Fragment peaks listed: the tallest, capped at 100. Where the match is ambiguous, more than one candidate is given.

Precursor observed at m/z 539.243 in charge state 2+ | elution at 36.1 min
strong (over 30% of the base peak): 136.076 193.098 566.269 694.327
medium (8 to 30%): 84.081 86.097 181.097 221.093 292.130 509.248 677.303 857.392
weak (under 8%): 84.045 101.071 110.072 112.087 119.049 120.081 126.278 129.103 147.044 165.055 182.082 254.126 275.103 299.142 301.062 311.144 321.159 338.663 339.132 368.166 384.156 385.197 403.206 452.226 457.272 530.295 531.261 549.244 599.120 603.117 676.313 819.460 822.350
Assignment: GYYQGGGGRY
Conf.: 0.99
Other possibilities: none close
Formula: C48H64N14O15
Matched intensity: 79%
Bond coverage: 6 of 9
Protein match: Bcl-2-associated transcription factor 1 (BCLAF1, Q9NYF8)
Taxon: Homo sapiens
Stretches of unproven order: G1-Y2, G7-R9
Peak identities:
y1	182.082
y4	452.226
y5	509.248
y6	566.269
y7	694.327
y8	857.392
b2	221.093
b3	384.156
y2-NH3	321.159
y6-NH3	549.244
y7-NH3	677.303
a2	193.098
internal-YQ	292.130
Imm-Q-NH3	84.045
Imm-Q	101.071
Imm-R-NH3	112.087
Imm-Y	136.076

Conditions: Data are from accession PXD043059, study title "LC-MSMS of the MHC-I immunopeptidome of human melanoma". Source organism: Homo sapiens. Sample details: extract: MHC class I immunoprecipitated peptides. The peptides were measured without protease digestion. For these measurements the instrument was orbitrap.